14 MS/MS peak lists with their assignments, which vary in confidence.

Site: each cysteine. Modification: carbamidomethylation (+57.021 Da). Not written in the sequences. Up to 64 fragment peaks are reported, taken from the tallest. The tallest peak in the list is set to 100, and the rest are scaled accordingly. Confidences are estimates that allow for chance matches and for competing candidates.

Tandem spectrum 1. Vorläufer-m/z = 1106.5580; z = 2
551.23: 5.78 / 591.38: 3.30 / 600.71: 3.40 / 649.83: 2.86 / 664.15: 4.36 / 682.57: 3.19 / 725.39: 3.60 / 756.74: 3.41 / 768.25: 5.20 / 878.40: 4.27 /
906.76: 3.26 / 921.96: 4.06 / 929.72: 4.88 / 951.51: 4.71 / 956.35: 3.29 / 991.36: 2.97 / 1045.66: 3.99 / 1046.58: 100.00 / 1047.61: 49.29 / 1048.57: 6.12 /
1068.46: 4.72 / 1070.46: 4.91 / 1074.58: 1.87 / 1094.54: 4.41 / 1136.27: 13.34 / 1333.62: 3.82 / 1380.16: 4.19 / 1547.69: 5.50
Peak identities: none made
Peptide candidates: no peptide assigned

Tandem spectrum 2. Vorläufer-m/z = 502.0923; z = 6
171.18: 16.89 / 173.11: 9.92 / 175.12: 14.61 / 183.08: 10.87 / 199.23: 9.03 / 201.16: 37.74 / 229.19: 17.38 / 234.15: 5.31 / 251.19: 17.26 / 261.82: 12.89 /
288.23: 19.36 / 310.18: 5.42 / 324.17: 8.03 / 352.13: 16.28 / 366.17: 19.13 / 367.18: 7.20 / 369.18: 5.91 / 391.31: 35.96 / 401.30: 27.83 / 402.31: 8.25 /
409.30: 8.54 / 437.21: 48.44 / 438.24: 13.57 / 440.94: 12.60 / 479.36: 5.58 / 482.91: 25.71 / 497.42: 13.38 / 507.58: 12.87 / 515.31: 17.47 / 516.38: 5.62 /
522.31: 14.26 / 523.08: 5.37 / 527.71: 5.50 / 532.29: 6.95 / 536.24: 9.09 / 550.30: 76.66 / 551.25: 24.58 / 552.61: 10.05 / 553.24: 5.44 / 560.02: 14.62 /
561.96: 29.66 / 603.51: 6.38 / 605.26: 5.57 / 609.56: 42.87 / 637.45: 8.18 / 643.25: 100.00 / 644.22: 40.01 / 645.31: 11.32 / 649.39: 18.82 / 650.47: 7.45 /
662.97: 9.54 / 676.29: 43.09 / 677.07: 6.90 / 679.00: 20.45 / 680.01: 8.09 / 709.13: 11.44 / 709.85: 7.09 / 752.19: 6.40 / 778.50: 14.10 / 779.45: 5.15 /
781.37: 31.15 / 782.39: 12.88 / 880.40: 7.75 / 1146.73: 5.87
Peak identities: none made
Peptide candidates: unassigned

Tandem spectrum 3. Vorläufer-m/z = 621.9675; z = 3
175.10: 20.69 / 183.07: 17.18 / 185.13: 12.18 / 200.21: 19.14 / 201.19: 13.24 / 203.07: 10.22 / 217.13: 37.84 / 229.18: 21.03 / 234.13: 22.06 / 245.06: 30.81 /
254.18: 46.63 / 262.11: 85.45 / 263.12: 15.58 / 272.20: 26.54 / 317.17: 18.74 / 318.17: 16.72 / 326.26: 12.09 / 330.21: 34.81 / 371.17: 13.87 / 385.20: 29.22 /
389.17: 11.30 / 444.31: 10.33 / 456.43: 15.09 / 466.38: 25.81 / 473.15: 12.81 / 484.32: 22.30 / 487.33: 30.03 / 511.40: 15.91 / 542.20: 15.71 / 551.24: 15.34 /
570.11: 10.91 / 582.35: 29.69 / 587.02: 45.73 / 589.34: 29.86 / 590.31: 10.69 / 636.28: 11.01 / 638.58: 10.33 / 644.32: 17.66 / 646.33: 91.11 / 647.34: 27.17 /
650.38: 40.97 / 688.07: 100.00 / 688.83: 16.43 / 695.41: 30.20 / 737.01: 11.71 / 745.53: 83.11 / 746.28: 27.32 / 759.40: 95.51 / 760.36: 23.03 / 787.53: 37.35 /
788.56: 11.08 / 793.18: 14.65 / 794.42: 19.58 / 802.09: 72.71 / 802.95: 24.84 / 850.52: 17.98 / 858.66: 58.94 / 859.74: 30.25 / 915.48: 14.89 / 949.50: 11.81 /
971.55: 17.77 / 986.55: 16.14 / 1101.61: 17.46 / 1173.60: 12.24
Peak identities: none made
Peptide candidates: no peptide assigned

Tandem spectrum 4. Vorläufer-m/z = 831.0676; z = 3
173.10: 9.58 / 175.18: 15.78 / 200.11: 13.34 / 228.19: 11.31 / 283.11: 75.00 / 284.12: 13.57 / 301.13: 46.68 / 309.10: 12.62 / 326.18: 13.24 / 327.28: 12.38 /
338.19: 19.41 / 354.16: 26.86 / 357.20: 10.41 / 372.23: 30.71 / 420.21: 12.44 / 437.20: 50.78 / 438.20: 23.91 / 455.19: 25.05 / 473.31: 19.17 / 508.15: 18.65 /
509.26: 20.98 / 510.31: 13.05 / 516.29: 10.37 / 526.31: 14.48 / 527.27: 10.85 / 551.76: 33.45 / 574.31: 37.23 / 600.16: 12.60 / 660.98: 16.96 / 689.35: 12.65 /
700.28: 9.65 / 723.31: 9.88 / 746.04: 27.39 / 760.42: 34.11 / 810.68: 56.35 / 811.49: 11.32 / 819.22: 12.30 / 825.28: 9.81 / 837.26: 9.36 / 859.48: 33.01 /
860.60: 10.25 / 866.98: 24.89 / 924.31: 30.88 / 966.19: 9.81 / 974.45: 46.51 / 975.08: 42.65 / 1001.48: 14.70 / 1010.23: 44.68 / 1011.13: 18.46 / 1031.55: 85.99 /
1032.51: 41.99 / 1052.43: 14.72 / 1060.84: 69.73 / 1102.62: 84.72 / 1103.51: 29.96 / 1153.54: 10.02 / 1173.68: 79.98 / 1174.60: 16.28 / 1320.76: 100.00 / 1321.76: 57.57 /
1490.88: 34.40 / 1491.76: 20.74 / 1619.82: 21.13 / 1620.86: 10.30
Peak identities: none made
Peptide candidates: unassigned

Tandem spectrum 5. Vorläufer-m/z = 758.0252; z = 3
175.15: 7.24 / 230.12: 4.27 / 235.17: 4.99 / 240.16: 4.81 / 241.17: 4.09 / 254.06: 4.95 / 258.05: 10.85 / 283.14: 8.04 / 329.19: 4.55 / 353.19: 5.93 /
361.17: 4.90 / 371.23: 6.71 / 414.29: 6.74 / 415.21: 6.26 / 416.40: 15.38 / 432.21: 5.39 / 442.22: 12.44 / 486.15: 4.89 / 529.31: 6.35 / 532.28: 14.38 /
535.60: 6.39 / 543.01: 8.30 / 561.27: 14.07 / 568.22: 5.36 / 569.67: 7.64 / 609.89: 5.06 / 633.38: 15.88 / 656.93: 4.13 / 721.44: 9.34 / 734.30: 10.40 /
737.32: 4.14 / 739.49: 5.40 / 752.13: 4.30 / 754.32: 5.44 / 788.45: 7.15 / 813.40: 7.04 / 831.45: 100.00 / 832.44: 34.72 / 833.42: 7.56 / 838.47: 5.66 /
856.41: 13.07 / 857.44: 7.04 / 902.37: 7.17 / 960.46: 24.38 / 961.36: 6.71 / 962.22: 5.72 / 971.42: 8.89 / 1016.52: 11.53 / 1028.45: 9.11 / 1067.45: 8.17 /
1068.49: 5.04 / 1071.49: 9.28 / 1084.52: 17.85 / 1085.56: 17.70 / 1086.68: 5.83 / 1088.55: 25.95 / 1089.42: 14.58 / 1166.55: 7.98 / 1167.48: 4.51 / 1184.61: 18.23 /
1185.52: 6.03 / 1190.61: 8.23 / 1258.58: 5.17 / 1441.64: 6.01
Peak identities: none made
Peptide candidates: no confident match

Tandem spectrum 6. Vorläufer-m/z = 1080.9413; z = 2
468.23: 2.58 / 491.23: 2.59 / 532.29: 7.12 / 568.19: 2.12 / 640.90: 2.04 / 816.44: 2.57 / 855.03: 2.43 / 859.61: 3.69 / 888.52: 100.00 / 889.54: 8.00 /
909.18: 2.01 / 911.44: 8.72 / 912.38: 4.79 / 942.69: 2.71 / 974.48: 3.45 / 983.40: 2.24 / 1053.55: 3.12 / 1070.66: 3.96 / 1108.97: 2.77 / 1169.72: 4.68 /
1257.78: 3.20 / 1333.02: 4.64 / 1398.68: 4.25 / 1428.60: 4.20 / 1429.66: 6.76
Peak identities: none made
Peptide candidates: unknown

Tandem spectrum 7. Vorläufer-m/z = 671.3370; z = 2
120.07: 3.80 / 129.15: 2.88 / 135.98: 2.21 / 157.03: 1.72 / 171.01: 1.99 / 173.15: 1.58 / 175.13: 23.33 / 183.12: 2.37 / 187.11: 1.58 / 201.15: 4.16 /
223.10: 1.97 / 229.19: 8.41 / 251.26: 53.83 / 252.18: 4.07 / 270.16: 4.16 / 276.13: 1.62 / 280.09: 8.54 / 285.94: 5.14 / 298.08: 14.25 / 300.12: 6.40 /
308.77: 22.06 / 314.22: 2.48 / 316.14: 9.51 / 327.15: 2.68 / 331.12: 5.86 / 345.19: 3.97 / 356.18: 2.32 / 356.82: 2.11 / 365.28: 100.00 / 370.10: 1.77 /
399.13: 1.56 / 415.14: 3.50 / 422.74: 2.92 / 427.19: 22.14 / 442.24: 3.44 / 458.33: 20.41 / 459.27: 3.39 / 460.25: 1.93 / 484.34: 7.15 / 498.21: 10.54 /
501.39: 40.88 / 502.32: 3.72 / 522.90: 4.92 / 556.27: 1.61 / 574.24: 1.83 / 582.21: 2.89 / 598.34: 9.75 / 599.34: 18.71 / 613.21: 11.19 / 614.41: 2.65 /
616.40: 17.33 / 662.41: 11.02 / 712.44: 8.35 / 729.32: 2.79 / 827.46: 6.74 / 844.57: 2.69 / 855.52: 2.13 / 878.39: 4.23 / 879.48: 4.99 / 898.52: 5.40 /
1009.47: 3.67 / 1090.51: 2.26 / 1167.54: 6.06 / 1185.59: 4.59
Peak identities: 175.13 -> y1 +R; 331.12 -> y2 +R; 1167.54 -> b11; 314.22 -> y2-NH3; 599.34 -> y6-H3PO4; 300.12 -> y6-H3PO4(2+); 712.44 -> y7-H3PO4; 356.82 -> y7-H3PO4(2+); 1009.47 -> y10-H3PO4; 1090.51 -> y10-NH3; 662.41 -> precursor-H2O(2+)
Peptide candidates:
1) FSSIPLAGS[+79.9663]ARR | 0.85
Modifications: phosphorylation on S9

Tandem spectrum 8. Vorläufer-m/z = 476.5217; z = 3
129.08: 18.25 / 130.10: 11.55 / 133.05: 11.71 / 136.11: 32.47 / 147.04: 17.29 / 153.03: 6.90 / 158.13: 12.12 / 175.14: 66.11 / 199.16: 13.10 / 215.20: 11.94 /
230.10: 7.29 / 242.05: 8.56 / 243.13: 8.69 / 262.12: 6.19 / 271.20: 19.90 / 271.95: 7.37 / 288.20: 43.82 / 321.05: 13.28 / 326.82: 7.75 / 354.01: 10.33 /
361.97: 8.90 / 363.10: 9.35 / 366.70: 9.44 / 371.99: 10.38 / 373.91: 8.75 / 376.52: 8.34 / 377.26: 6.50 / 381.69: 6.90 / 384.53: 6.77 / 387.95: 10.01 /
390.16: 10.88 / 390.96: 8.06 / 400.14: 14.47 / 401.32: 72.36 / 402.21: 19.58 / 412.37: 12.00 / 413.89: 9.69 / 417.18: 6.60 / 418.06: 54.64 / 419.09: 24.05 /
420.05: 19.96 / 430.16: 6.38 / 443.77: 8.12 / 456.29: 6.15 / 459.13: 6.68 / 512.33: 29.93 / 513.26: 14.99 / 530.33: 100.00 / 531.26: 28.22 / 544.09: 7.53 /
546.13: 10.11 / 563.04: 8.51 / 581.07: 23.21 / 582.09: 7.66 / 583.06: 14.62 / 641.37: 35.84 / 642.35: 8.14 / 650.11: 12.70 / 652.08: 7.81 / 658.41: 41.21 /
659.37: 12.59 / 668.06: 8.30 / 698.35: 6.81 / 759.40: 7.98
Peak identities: 175.14 -> y1 +R; 288.20 -> y2 +L; 401.32 -> y3 +I; 530.33 -> y4 +E; 650.11 -> b5; 158.13 -> y1-NH3; 271.20 -> y2-NH3; 512.33 -> y4-H2O; 390.16 -> b6-H2O(2+) or y6(2+); 402.21 -> y3 isotope; 531.26 -> y4 isotope
Peptide candidates:
1) DEGT[+79.9663]S[+79.9663]FTEILR | 0.65
2) DEGTS[+79.9663]FT[+79.9663]EILR | 0.20
3) DEGT[+79.9663]SFT[+79.9663]EILR | 0.10
The doubt is over which residue is modified.

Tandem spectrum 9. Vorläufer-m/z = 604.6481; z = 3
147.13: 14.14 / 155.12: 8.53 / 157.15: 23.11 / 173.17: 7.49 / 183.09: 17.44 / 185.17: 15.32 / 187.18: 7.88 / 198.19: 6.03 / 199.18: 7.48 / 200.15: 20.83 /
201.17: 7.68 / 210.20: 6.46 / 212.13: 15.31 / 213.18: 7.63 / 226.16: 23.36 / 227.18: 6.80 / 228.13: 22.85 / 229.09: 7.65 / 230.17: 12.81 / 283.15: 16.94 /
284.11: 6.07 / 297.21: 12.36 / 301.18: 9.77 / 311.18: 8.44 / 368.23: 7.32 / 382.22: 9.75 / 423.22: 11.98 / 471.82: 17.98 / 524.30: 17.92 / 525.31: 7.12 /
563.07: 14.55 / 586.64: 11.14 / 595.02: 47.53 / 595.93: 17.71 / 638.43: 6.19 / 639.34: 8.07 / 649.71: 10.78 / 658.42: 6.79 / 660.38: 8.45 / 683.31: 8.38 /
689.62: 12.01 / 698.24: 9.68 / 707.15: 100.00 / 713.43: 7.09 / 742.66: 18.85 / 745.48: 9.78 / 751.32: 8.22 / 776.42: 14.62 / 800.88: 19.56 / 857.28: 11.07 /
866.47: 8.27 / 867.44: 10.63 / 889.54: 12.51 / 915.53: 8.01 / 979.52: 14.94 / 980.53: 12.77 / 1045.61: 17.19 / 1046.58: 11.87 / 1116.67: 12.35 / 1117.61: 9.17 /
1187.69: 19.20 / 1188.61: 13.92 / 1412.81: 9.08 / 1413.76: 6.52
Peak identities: none made
Peptide candidates: no peptide assigned

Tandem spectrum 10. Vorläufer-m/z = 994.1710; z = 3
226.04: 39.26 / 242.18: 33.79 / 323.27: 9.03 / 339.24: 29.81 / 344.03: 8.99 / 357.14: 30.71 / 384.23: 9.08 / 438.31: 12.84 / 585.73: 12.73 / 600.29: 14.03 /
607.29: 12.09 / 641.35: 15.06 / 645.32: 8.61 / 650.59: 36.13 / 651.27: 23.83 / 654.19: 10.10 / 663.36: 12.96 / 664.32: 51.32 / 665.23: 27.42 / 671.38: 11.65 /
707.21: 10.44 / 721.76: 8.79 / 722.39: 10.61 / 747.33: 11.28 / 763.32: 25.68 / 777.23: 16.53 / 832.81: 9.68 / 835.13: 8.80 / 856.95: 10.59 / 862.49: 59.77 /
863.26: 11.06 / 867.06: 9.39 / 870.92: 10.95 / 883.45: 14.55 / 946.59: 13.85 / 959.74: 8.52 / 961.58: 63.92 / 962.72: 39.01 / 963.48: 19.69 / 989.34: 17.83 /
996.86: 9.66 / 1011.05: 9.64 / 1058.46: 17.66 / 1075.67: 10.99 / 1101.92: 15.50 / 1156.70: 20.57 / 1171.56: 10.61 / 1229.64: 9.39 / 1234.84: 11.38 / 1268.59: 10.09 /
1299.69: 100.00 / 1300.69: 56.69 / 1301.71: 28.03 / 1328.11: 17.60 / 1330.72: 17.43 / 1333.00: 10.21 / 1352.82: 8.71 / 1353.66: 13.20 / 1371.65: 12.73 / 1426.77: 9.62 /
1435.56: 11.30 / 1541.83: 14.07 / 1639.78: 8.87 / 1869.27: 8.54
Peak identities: 1058.46 -> y9; 1171.56 -> y10 +I; 1299.69 -> y11 +Q; 650.59 -> y11(2+); 1541.83 -> y13 +NK; 1426.77 -> y24(2+); 242.18 -> b2 +KL; 664.32 -> b11(2+); 722.39 -> y13-H3PO4(2+); 961.58 -> precursor-H3PO4(3+); 1300.69 -> y11 isotope
Peptide candidates:
1) KLRETQNTLNQLNKQIDEMNAS[+79.9663]IAK | 0.99
Modifications: phosphorylation on S22

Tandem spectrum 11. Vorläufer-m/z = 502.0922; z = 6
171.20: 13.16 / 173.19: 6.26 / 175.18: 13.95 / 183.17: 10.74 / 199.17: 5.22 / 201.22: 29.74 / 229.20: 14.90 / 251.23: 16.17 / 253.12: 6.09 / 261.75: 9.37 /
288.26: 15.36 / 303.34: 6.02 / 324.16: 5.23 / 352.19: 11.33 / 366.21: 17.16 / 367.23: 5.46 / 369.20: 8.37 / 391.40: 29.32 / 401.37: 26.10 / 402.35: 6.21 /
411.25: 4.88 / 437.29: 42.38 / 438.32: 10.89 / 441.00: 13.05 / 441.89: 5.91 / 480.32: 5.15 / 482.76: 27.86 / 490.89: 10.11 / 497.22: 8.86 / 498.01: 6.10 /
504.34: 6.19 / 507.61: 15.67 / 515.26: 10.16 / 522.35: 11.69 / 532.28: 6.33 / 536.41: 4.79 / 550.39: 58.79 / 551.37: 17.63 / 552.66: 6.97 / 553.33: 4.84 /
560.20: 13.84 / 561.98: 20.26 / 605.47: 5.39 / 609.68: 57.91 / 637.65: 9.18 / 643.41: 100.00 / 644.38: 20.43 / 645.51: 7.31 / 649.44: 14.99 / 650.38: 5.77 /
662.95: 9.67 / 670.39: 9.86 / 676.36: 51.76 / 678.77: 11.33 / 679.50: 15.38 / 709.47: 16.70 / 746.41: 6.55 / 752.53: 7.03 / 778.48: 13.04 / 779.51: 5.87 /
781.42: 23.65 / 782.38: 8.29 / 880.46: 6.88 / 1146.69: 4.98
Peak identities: none made
Peptide candidates: no peptide assigned

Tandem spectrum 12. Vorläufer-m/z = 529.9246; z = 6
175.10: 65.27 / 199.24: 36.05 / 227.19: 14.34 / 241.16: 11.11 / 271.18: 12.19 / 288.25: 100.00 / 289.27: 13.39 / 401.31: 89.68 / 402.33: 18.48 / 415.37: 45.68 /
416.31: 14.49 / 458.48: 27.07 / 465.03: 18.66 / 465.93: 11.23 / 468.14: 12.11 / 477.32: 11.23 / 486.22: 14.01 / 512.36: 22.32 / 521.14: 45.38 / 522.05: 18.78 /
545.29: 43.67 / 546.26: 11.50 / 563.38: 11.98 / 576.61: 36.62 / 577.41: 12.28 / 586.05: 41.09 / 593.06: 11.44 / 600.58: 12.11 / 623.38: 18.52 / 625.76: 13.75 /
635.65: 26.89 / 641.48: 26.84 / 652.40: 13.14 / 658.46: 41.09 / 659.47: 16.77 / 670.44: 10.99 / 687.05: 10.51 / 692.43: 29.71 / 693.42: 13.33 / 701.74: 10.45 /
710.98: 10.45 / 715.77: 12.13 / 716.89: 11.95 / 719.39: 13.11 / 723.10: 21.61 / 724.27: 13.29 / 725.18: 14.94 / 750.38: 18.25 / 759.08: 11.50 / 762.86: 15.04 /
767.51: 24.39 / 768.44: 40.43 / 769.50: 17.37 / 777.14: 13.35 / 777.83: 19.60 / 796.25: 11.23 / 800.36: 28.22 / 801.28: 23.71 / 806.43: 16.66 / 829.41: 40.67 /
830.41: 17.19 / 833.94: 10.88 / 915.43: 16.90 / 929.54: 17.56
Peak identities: none made
Peptide candidates: not identified

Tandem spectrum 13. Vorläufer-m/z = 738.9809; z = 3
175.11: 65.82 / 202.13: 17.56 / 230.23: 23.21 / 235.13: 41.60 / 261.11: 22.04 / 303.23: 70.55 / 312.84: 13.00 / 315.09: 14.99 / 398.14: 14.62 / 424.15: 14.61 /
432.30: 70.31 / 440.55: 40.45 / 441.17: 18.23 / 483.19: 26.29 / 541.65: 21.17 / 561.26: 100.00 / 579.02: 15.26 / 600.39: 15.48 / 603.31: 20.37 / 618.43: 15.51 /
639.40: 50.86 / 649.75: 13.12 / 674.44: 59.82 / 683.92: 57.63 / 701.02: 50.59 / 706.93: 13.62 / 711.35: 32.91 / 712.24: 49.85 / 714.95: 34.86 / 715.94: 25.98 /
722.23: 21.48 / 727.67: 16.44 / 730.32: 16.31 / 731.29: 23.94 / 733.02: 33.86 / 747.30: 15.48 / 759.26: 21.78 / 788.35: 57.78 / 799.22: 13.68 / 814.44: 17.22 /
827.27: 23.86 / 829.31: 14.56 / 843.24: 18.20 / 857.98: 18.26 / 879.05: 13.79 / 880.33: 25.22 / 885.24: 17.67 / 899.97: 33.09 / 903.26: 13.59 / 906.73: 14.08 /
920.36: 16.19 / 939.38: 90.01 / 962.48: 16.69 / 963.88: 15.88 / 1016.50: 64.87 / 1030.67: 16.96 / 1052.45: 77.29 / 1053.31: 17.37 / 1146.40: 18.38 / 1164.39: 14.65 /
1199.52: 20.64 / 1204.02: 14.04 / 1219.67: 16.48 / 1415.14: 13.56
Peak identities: none made
Peptide candidates: none found

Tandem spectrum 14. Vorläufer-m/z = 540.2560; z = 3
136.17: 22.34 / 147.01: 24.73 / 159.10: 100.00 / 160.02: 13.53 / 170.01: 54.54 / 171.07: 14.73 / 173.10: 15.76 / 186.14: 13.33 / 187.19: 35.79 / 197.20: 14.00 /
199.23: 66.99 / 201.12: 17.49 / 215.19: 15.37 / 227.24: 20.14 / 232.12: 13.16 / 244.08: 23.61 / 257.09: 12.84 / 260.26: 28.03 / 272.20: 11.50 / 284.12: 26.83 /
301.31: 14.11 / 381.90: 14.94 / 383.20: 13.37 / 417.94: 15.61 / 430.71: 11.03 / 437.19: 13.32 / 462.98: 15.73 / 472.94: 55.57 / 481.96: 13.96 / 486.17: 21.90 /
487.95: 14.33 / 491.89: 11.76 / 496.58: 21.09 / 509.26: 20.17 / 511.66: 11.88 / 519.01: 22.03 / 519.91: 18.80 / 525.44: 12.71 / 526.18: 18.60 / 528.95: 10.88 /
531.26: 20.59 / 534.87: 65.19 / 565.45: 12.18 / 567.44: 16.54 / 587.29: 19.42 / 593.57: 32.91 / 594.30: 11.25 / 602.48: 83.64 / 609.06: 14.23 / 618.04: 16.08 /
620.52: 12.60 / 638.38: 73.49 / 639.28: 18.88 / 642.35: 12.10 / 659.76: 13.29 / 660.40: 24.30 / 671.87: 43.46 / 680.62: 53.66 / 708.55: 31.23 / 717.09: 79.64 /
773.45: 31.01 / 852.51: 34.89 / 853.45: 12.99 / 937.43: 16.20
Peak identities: none made
Peptide candidates: no peptide assigned

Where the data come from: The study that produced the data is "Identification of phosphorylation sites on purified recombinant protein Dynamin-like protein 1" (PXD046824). Source organism: Homo sapiens. MS used: Orbitrap Fusion. Fragment masses are of low resolution, good to about 0.5 m/z.